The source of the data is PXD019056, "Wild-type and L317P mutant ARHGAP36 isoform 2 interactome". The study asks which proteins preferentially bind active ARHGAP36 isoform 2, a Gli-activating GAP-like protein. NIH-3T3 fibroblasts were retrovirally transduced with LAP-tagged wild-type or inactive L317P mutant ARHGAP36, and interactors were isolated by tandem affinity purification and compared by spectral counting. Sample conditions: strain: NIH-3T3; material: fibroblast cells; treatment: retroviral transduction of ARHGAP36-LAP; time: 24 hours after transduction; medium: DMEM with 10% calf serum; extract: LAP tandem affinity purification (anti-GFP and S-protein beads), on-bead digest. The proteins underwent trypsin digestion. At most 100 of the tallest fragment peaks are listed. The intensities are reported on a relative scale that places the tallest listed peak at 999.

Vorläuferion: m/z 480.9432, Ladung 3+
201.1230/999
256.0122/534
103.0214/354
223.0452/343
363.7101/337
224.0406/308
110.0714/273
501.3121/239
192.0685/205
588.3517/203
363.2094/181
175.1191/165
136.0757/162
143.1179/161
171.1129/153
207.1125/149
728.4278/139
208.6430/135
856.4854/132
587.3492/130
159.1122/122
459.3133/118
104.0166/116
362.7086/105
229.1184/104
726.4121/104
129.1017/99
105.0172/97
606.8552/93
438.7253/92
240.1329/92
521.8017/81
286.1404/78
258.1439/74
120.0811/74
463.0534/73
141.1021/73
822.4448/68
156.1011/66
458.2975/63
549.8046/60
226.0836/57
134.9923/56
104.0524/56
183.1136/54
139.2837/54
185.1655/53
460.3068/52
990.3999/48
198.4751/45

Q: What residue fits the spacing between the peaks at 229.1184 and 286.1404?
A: With a residue mass of 57.0215, glycine (G) matches the gap of 57.0220.

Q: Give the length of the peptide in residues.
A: Peptide length = 13 residues.

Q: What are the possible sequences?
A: DLGLSVQNLPTRK (prob. 99%)

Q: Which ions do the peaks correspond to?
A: 129.1017 is y1-H2O, 201.1230 is a2, 229.1184 is b2, 258.1439 is a3, 286.1404 is b3, 501.3121 is y4, 521.8017 is y9 2+, 606.8552 is y11 2+, 728.4278 is y6, 856.4854 is y7

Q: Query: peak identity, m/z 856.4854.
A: It is y7 at m/z 856.4854: the last 7 residues (QNLPTRK), charge 1+.